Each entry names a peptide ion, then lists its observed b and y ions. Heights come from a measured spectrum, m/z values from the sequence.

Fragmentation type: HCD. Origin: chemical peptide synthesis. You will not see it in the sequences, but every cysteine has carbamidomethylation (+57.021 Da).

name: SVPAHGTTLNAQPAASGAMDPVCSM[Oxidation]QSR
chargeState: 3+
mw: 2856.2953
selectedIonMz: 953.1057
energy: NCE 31
moz: [175.119, 187.108, 262.151, 390.210, 489.754, 490.718, 492.257, 525.272, 537.245, 548.232, 549.278, 589.302, 624.277, 650.326, 673.347, 708.865, 721.297, 751.373, 784.308, 840.861, 864.457, 883.376, 978.500, 980.429, 1049.537, 1095.456, 1177.596, 1226.496, 1234.554, 1297.533, 1345.686, 1354.555, 1416.723, 1441.587, 1512.624, 1583.661, 1680.714]
intensity: [10, 13, 8, 8, 5, 25, 6, 10, 5, 4, 3, 8, 18, 7, 3, 4, 6, 7, 31, 20, 21, 7, 14, 100, 26, 32, 77, 18, 5, 8, 4, 15, 6, 16, 6, 4, 9]
ann: ["y1", "b2", "y2", "y3", "b10^2", "y8^2", "b5", "b11^2", "y4", "y9^2", "b6", "b12^2", "y5", "b7", "b14^2", "b15^2", "y13^2", "b8", "y6", "y16^2", "b9", "y7", "b10", "y8", "b11", "y9", "b12", "y10", "b25^2", "y11", "b14", "y12", "b15", "y13", "y14", "y15", "y16"]

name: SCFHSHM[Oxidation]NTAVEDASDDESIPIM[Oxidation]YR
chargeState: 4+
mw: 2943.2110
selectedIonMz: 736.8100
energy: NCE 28
moz: [175.119, 248.070, 338.182, 348.181, 404.723, 485.218, 559.711, 595.229, 598.302, 644.763, 695.354, 766.798, 802.317, 808.439, 845.833, 895.471, 903.324, 903.346, 960.860, 1025.381, 1068.897, 1288.520]
intensity: [4, 1, 2, 44, 3, 3, 2, 6, 4, 9, 100, 14, 15, 3, 4, 7, 10, 10, 11, 7, 11, 3]
ann: ["y1", "b2", "y2", "y5^2", "y6^2", "y3", "b9^2", "b10^2", "y4", "b11^2", "y5", "b13^2", "b14^2", "y6", "b15^2", "y7", "b7", "b16^2", "b17^2", "b18^2", "b19^2", "b11"]

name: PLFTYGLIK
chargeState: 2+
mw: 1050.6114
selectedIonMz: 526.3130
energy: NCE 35
moz: [147.113, 211.144, 260.197, 358.213, 373.281, 430.302, 459.260, 593.366, 622.324, 679.345, 694.413, 792.429, 841.482, 954.566]
intensity: [32, 73, 22, 9, 6, 18, 4, 20, 2, 6, 32, 4, 100, 43]
ann: ["y1", "b2", "y2", "b3", "y3", "y4", "b4", "y5", "b5", "b6", "y6", "b7", "y7", "y8"]

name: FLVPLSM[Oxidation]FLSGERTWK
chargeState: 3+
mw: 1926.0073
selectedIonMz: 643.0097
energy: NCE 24
moz: [147.113, 261.160, 360.228, 590.341, 635.816, 679.332, 735.874, 747.395, 776.405, 784.401, 833.935, 863.437, 890.477, 951.501, 1123.589, 1357.657]
intensity: [1, 35, 9, 1, 1, 2, 1, 1, 1, 100, 29, 1, 2, 1, 1, 1]
ann: ["y1", "b2", "b3", "y4", "y10^2", "y11^2", "y12^2", "b13^2", "y6", "y13^2", "y14^2", "y7", "y15^2", "b8", "y9", "y11"]

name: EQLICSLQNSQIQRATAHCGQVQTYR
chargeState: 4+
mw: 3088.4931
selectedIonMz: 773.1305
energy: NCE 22
moz: [175.119, 258.108, 371.193, 484.277, 506.237, 516.588, 559.274, 567.289, 574.767, 596.969, 610.285, 639.655, 644.307, 660.809, 666.357, 668.666, 696.328, 706.680, 731.339, 749.366, 774.378, 787.061, 794.416, 816.072, 838.408, 844.423, 851.437, 869.415, 894.950, 907.110, 944.805, 958.979, 972.482, 1002.495, 1011.468, 1059.516, 1123.546, 1148.527, 1148.550, 1219.564, 1223.604]
intensity: [1, 30, 24, 9, 1, 1, 1, 1, 2, 1, 1, 1, 2, 1, 1, 4, 1, 9, 1, 16, 25, 11, 1, 35, 1, 1, 2, 100, 1, 26, 21, 1, 1, 1, 1, 1, 1, 1, 1, 1, 1]
ann: ["y1", "b2", "b3", "b4", "y8^2", "y13^3", "y14^3", "y4", "y9^2", "y15^3", "y10^2", "y16^3", "b5", "y11^2", "y5", "y17^3", "y12^2", "y18^3", "b6", "y19^3", "y13^2", "y20^3", "y6", "y21^3", "y14^2", "b7", "y7", "y22^3", "y15^2", "y23^3", "y24^3", "y16^2", "b8", "y17^2", "y8", "y18^2", "y19^2", "y9", "b20^2", "y10", "y21^2"]

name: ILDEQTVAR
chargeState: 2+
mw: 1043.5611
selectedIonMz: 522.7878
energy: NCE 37
moz: [175.119, 227.175, 246.156, 342.202, 345.224, 446.272, 471.245, 574.331, 703.373, 818.400, 931.484]
intensity: [18, 11, 8, 5, 6, 15, 1, 19, 34, 100, 31]
ann: ["y1", "b2", "y2", "b3", "y3", "y4", "b4", "y5", "y6", "y7", "y8"]